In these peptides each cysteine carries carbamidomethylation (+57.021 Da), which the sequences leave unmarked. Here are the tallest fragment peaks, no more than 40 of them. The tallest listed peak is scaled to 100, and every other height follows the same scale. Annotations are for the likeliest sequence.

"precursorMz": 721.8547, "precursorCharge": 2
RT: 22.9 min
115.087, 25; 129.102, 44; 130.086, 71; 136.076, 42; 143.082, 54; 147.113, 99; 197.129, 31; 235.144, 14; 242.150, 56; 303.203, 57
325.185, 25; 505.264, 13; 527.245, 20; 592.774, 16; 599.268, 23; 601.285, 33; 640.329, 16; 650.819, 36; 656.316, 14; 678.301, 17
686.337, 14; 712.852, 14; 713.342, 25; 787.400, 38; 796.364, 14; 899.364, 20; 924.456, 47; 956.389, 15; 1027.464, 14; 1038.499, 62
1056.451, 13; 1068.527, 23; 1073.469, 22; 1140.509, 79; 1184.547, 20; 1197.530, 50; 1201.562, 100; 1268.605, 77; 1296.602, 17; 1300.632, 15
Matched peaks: 147.11 (y1), 303.20 (y3), 527.25 (y5), 640.33 (y6), 787.40 (y7), 924.46 (y8), 1038.50 (y9), 1201.56 (y10), 601.29 (y10++), 1300.63 (y11), 650.82 (y11++), 686.34 (y12++), 143.08 (b2), 242.15 (b3), 656.32 (b6), 1140.51 (b10), 1197.53 (b11), 599.27 (b11++), 1296.60 (b12), 129.10 (y1-H2O), 130.09 (y1-NH3), 592.77 (y10-NH3++), 115.09 (a2), 1268.61 (a12), 712.85 (precursor-H2O++), 713.34 (precursor-NH3++), 136.08 (immonium Y)
Peptide: AAVYNHFISDGVK with a sodium ion in place of a proton (+21.982 Da) (unlocalised), probability 90%
Taxon: Bos taurus

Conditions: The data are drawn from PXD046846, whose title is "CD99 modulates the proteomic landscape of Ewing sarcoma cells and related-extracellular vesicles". This one is from Homo sapiens. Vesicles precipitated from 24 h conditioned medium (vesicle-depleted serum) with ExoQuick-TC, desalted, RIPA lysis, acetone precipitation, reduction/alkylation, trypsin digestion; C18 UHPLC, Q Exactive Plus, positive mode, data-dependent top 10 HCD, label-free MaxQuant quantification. The sample: strain: TC-71; material: extracellular vesicles from cell culture medium; health: Ewing sarcoma; medium: IMDM with 10% vesicle-depleted fetal bovine serum; time: 24 h conditioning; extract: RIPA lysate, tryptic digest. Protein digestion was performed with trypsin.